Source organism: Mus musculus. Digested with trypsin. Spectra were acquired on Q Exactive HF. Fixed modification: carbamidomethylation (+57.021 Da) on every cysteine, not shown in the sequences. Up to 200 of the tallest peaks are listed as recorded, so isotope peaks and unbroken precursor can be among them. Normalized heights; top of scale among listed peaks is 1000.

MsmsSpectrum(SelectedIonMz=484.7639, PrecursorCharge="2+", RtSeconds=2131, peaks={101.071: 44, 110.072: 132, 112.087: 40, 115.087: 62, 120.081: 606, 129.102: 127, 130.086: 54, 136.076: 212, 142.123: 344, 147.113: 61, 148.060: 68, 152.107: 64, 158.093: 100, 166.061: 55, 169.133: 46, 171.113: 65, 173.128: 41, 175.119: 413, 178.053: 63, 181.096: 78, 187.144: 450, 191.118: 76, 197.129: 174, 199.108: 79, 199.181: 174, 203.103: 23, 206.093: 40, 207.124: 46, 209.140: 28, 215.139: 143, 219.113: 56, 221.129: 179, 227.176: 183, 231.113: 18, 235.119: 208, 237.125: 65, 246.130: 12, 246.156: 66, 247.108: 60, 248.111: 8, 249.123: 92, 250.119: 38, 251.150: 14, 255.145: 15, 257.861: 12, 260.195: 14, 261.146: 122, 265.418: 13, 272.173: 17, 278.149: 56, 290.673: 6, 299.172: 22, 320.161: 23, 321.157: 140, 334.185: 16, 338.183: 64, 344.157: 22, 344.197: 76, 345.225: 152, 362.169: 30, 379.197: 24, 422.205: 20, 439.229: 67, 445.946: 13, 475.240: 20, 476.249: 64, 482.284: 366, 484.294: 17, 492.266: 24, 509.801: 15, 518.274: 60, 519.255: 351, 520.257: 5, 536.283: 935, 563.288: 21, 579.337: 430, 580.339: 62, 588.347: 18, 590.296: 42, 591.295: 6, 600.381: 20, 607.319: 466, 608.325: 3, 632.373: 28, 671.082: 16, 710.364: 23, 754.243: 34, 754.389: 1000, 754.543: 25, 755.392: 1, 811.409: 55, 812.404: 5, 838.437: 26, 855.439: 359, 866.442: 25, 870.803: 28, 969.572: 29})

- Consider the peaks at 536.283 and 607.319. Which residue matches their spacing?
  The gap comes to 71.036. The residue that fits is alanine (A), residue mass 71.037.

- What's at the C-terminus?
  The residue is arginine (R).

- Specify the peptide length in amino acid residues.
  Length: 8 residues.

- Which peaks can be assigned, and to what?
  112.087 -> imm R-NH3, 120.081 -> imm F, 136.076 -> imm Y, 158.093 -> y1-NH3, 171.113 -> int PT-CO, 175.119 -> y1, 181.096 -> int PT-H2O, 187.144 -> a2, 191.118 -> int FA-CO, 197.129 -> b2-H2O, 199.108 -> int PT, 215.139 -> b2, 219.113 -> int FA, 221.129 -> int TF-CO, 231.113 -> int TF-H2O, 249.123 -> int TF, 320.161 -> int TFA, 321.157 -> y2-NH3, 338.183 -> y2, 344.197 -> b3-H2O, 362.169 -> int PTY, 422.205 -> y3-NH3, 439.229 -> y3, 476.249 -> precursor-NH3²⁺, 518.274 -> y4-H2O, 519.255 -> y4-NH3, 520.257 -> y4-NH3 iso1, 536.283 -> y4, 590.296 -> y5-NH3, 591.295 -> y5-NH3 iso1, 607.319 -> y5, 608.325 -> y5 iso1, 754.389 -> y6, 755.392 -> y6 iso1, 855.439 -> y7

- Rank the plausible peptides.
  1) ITFAPTYR, probability 0.99